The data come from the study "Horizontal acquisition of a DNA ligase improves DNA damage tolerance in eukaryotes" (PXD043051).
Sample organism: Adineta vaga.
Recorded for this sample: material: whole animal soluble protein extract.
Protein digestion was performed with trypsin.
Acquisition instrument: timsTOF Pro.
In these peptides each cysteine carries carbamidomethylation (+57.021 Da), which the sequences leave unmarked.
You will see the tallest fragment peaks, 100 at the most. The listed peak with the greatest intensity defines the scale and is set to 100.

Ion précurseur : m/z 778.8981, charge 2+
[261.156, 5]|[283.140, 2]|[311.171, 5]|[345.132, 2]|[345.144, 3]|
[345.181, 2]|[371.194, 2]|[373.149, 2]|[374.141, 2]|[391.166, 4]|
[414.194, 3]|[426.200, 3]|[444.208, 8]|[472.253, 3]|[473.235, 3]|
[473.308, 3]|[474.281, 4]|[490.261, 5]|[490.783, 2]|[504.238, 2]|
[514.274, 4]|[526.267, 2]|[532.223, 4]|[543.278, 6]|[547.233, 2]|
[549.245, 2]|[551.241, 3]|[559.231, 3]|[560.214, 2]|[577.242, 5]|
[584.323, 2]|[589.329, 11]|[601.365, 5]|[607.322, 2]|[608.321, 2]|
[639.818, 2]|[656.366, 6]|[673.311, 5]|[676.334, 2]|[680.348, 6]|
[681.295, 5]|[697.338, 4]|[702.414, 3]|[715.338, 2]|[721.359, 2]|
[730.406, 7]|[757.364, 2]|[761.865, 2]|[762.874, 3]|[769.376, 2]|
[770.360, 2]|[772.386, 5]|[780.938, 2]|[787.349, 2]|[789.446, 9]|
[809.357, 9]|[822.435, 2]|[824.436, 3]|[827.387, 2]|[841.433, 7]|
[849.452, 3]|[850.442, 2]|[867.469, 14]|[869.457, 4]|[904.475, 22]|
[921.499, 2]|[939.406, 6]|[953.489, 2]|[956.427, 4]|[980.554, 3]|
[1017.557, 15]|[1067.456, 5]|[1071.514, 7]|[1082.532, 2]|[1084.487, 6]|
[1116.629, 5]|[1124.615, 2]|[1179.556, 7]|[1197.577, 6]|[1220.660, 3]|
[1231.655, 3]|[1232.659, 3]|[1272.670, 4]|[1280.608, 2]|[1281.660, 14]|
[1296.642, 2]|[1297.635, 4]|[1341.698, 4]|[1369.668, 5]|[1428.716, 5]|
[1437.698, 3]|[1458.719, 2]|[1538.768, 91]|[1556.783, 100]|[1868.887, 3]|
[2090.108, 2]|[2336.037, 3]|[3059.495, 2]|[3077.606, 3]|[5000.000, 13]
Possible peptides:
1. QFDWLHEQLVNK (0.99)
Formula: C72H105N19O20 | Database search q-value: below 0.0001 | Order not fixed by the main ion series: N11-K12
Labelled peaks:
p	1556.783
y(7)	867.469
y(10)	1281.660
b(9)-H2O	1179.556
y(6)	730.406
b(9)	1197.577
b(8)	1084.487
b(7)-NH3	939.406
b(8)-NH3	1067.456
y(5)	601.365
y(2)	261.156
b(4)	577.242
y(11)	1428.716
b(3)	391.166
b(11)-NH3²⁺	697.338
b(7)	956.427
b(4)-H2O	559.231
y(7)-H2O	849.452
y(8)	980.554
y(4)	473.308
b(6)²⁺	414.194
a(4)	549.245
b(4)-NH3	560.214
b(3)-H2O	373.149
b(10)-H2O²⁺	639.818
b(3)-NH3	374.141
b(6)	827.387
y(7)-NH3	850.442
b(10)	1296.642
int. EQL	371.194
y(8)²⁺	490.783